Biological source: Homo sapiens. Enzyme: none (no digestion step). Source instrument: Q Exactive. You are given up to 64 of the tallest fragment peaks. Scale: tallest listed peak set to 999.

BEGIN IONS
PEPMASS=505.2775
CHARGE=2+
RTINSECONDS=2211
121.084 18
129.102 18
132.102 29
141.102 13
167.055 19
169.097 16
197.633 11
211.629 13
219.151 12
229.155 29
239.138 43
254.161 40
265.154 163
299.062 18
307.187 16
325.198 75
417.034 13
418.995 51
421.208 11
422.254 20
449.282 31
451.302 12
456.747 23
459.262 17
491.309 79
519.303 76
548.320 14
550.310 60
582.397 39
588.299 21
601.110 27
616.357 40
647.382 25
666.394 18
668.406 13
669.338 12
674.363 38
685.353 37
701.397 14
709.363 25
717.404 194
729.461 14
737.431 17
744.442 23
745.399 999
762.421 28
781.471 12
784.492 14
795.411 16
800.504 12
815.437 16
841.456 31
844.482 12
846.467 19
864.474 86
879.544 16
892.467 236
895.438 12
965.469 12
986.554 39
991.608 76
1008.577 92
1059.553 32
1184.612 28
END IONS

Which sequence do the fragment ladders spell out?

Precursor record: m/z 505.2775 | charge 2+ | neutral mass 1008.540 Da.

y series, C-terminal end first, starting from the mass of water plus a proton (19.018):
y2 265.154: +246.136 = a gap consistent with F + V
y? 588.299: +323.145 = a gap consistent with H + W
y? 685.353: +97.054 = P
y? 841.456: +156.103 = R
Between the last y ion and the whole peptide (MH+): 168.09 = a gap consistent with A + P

b series, read from the N-terminus, beginning at a proton (1.007):
b2 169.097: +168.090 = a gap consistent with A + P
b3 325.198: +156.101 = R
b4 422.254: +97.056 = P
b5 519.303: +97.049 = P
b6 616.357: +97.054 = P
b7 745.399: +129.042 = E
b8 892.467: +147.068 = F
Spacing between the final b ion and MH+ minus water: 99.07 = V

Combined: <168.090>RPPPEFV. These steps give only the mass of each gap.

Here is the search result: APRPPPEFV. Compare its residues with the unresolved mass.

- AP: calculated 168.090, observed 168.090
The whole peptide comes to 1008.539 Da, against 1008.540 measured.

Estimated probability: 0.99
Peak assignments:
| m/z | ion |
|---|---|
| 141.102 | a_2 |
| 169.097 | b_2 |
| 211.629 | b_4^2+ |
| 254.161 | int PR |
| 265.154 | y_2 |
| 307.187 | b_3-18 |
| 325.198 | b_3 |
| 421.208 | int PPPE |
| 422.254 | b_4 |
| 491.309 | a_5 |
| 519.303 | b_5 |
| 588.299 | y_5 |
| 616.357 | b_6 |
| 674.363 | int PRPPPE |
| 685.353 | y_6 |
| 717.404 | a_7 |
| 745.399 | b_7 |
| 841.456 | y_7 |
| 864.474 | a_8 |
| 892.467 | b_8 |